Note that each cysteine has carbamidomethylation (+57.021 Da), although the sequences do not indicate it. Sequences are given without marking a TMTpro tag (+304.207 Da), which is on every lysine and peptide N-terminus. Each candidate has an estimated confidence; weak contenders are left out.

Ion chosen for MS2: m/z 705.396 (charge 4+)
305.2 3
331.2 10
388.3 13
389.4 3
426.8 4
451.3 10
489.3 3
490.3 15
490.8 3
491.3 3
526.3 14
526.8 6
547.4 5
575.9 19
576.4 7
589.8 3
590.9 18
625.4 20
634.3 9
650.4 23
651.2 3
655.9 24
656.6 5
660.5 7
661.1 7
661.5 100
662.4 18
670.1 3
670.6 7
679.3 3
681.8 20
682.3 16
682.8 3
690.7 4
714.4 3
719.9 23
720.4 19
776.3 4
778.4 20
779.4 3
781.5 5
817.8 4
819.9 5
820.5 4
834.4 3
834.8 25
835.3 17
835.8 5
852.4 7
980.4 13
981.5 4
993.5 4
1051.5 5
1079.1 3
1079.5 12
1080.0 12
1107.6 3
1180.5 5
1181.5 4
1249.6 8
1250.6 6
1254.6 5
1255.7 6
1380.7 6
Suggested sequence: AEEFAQAESLQCGKPIK, probability 99%
Modifications: only the fixed ones; Monoisotopic mass: 2817.5517 Da; Share of listed intensity explained: 59%; Backbone bonds with an ion: 10 of 16; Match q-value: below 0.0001; Source protein: 4-aminobutyraldehyde dehydrogenase (KY5_5822, A0A291QGB6); Location: 89-105; Organism: Streptomyces formicae; Precursor neutral mass: 2817.555 Da
Interpreted peaks: 661.5 y3; 834.8 b12^2; 655.9 y6^2; 719.9 y7^2; 625.4 b9-H2O^2; 681.8 b10-H2O^2; 575.9 y5^2; 662.4 y3 isotope; 590.9 b8^2; 526.3 b7^2; 980.4 b6; 1080.0 b14^2; 451.3 y1; 331.2 y3^2; 634.3 b3 or b9^2; 1249.6 b9-H2O; 852.4 b5; 1380.7 b10; 781.5 b4; 819.9 y9^2; 1180.5 b8; 1051.5 b7; 1181.5 b8 isotope; 981.5 b6 isotope; 834.4 b5-H2O

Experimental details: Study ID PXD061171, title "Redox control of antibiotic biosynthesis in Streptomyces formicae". The biological source of the sample is Streptomyces formicae. Sample details: material: whole-cell biomass; medium: SFM agar; time: 5 days growth. The enzyme used for digestion was trypsin. Recorded with CID fragmentation (instrument: Orbitrap Eclipse). Fragment masses are of low resolution, good to about 0.5 m/z.